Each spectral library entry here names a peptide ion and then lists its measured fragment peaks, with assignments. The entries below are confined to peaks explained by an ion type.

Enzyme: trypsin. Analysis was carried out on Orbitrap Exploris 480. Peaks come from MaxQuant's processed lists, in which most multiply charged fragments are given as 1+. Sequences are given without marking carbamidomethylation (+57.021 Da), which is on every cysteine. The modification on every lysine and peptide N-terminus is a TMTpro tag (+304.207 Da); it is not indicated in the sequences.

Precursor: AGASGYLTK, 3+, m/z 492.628
136.075=1000 Y immonium
305.214=154 tag ion
348.254=39 a1
376.251=82 b1
433.272=94 b2
451.319=465 y1
504.309=167 b3
552.366=669 y2
573.330=274 b4-H2O
591.341=148 b4
648.362=805 b5
665.451=115 y3
783.429=226 a6
811.425=331 b6
Probability correct: 99%

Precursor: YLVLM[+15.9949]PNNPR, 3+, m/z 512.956
112.086=19 R-NH3 immonium
158.092=18 y1-NH3
175.119=71 y1
184.107=38 int. PN-CO
212.102=40 int. PN
255.144=43 y2-NH3
272.171=98 y2
299.158=67 y5 2+
305.214=105 tag ion
326.145=100 int. PNN
369.187=47 y3-NH3
386.214=26 y3
440.282=52 a1
468.277=460 b1
500.257=64 y4
507.275=39 precursor-NH3 3+
553.368=55 a2
580.281=20 y5-NH3
581.360=736 b2
597.308=1000 y5
652.436=82 a3
680.347=261 y6-CH4SO
680.429=610 b3
744.346=42 y6
793.430=116 y7-CH4SO
793.513=175 b4
Probability correct: 99%

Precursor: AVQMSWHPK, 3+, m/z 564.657
110.071=1000 H immonium
159.092=399 W immonium
305.214=140 tag ion
376.251=128 b1
451.320=131 y1
475.320=208 b2
548.372=928 y2
603.377=116 b3
734.418=177 b4
803.439=216 b5-H2O
821.450=272 b5
Probability correct: 99%

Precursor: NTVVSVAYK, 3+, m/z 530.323
136.075=739 Y immonium
305.214=319 tag ion
419.255=85 b1
451.319=918 y1
502.292=80 b2-H2O
520.304=1000 b2
614.382=667 y2
619.372=684 b3
685.418=476 y3
718.440=227 b4
787.461=543 b5-H2O
805.471=228 b5
Probability correct: 99%